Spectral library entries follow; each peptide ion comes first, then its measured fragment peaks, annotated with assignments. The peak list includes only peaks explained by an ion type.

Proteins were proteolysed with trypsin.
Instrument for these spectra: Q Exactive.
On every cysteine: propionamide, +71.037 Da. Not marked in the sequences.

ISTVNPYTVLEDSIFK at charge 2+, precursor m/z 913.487
1425.724:378 y12 / 1311.686:999 y11 / 1214.641:165 y10 / 1051.569:299 y9 / 950.524:177 y8 / 851.451:366 y7
738.368:187 y6 / 703.365:67 internal PYTVLE / 656.346:109 y11++ / 609.325:155 y5 / 574.324:71 internal PYTVL / 515.284:98 b5
498.258:91 b5-NH3 / 494.300:181 y4 / 461.244:80 internal PYTV / 402.200:182 internal STVN / 383.230:220 b4-H2O / 362.171:99 internal PYT
344.162:95 internal PYT-H2O / 315.167:162 internal TVN / 302.172:119 b3 / 297.157:68 internal TVN-H2O / 294.181:176 y2 / 284.161:852 b3-H2O
261.124:97 internal PY / 233.128:104 internal PY-CO / 214.119:156 internal VN / 212.102:80 internal NP / 201.124:360 b2 / 189.087:88 internal ST
183.113:306 b2-H2O / 173.129:305 a2 / 171.077:66 internal ST-H2O / 147.113:114 y1 / 136.076:254 imm(Y) / 129.103:174 y1-H2O
120.081:294 imm(F)
Probability correct: 0.99

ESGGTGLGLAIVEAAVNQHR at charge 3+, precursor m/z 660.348
1207.653:268 y11 / 1136.621:337 y10 / 1023.533:999 y9 / 924.464:922 y8 / 907.448:233 y8-NH3 / 825.416:105 b10-H2O
795.428:662 y7 / 724.388:516 y6 / 689.388:119 y13++ / 653.350:356 y5 / 554.280:367 y4 / 512.270:155 y9++
471.187:102 b6-H2O / 414.160:164 b5-H2O / 355.235:139 internal LGLA / 313.115:128 b4-H2O / 312.178:122 y2 / 256.093:128 b3-H2O
242.150:353 internal GLA / 229.119:125 internal VE / 228.135:129 internal GLG / 201.124:166 internal VE-CO / 199.072:186 b2-H2O / 189.088:185 a2
185.129:105 internal LA / 175.119:452 y1 / 171.113:179 internal GL / 159.077:149 internal GT / 157.134:110 internal LA-CO / 143.118:182 internal GL-CO
110.072:169 imm(H) / 102.056:227 a1
Probability correct: 0.99

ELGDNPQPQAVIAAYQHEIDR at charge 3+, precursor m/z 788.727
1610.831:257 y14 / 1385.718:191 y12 / 1314.676:152 y11 / 1215.615:464 y10 / 1102.531:559 y9 / 1031.493:336 y8
960.456:268 y7 / 918.480:131 y16++ / 861.439:189 y15-NH3++ / 805.919:937 y14++ / 797.394:236 y6 / 669.333:250 y5
532.273:101 y4 / 522.265:86 internal PQPQA / 512.198:88 b5-NH3 / 511.217:105 b5-H2O / 403.231:89 y3 / 397.174:154 b4-H2O
396.225:402 internal PQAV / 297.156:475 internal PQA / 287.100:198 internal GDN / 243.133:165 b2 / 226.119:999 internal PQ / 225.123:301 b2-H2O
215.139:581 a2 / 198.124:188 internal PQ-CO / 175.119:400 y1 / 173.056:84 internal GD / 171.113:210 internal LG / 143.118:144 internal LG-CO
136.076:387 imm(Y) / 110.072:229 imm(H) / 101.071:182 imm(Q)
Probability correct: 0.99

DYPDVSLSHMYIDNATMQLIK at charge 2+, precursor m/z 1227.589
1664.804:663 y14 / 1577.781:521 y13 / 1536.663:260 b13 / 1440.720:659 y12 / 1421.653:396 b12 / 1309.687:927 y11
1308.557:365 b11 / 1218.579:273 p-H2O++ / 1146.631:454 y10 / 1145.501:489 b10 / 1088.548:889 y19++ / 1033.537:498 y9
1031.493:430 y18-NH3++ / 1014.465:334 b9 / 986.463:251 a9 / 982.501:403 y17++ / 918.512:606 y8 / 903.391:343 b16-NH3++
902.903:465 b16-H2O++ / 861.375:351 b15++ / 789.406:305 y13++ / 733.435:298 y6 / 632.381:346 y5 / 590.239:296 b5
501.339:380 y4 / 491.174:301 b4 / 399.187:422 internal PDVS / 373.282:421 y3 / 312.155:853 internal PDV / 279.097:409 b2
260.198:566 y2 / 251.103:731 a2 / 242.149:296 internal QL / 213.087:999 internal PD / 147.113:600 y1 / 136.076:342 imm(Y)
129.103:568 y1-H2O / 110.072:354 imm(H) / 101.071:259 imm(Q)
Probability correct: 0.99

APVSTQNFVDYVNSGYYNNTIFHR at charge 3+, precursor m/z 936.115
1862.847:55 y15 / 1584.768:108 y13 / 1485.690:461 y12 / 1468.663:104 y12-NH3 / 1371.644:256 y11 / 1284.612:281 y10
1227.587:169 y9 / 1222.576:107 b11 / 1064.528:466 y8 / 1059.512:378 b10 / 1047.500:64 y8-NH3 / 944.490:77 b9
901.465:347 y7 / 884.439:60 y7-NH3 / 874.419:58 y14++ / 845.417:127 b8 / 828.397:60 b8-NH3 / 787.424:185 y6
698.353:116 b7 / 686.328:53 y11++ / 673.379:135 y5 / 642.812:53 y10++ / 584.303:79 b6 / 572.332:144 y4
532.768:57 y8++ / 476.216:51 internal NFVD / 459.248:398 y3 / 378.167:64 internal VDY / 355.197:84 b4 / 312.178:226 y2
284.160:71 internal PVS / 279.098:55 internal DY / 278.113:89 internal YN / 268.166:125 b3 / 262.119:56 internal NF / 259.105:48 internal NSG
251.102:91 internal DY-CO / 202.082:85 internal NS / 197.129:79 internal PV / 175.119:305 y1 / 169.133:107 internal PV-CO / 169.097:496 b2
141.102:274 a2 / 136.076:999 imm(Y) / 120.081:147 imm(F) / 110.072:114 imm(H)
Probability correct: 0.99

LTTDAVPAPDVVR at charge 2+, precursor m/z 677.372
1139.613:49 y11 / 923.535:58 y9 / 852.498:91 y8 / 753.426:999 y7 / 736.401:23 y7-NH3 / 585.337:43 y5
583.312:24 b6-H2O / 568.312:27 y5-NH3 / 502.252:43 b5 / 484.241:43 b5-H2O / 474.259:44 a5 / 431.213:32 b4
389.167:129 internal TTDA / 373.257:68 y3 / 288.119:123 internal TDA / 286.140:40 internal DAV / 270.108:25 internal TDA-H2O / 217.082:50 internal TD
215.139:72 b2 / 197.129:62 b2-H2O / 187.144:57 a2 / 175.119:229 y1 / 171.113:38 internal AV / 169.096:28 internal PA
158.092:36 y1-NH3 / 143.118:28 internal AV-CO
Probability correct: 0.99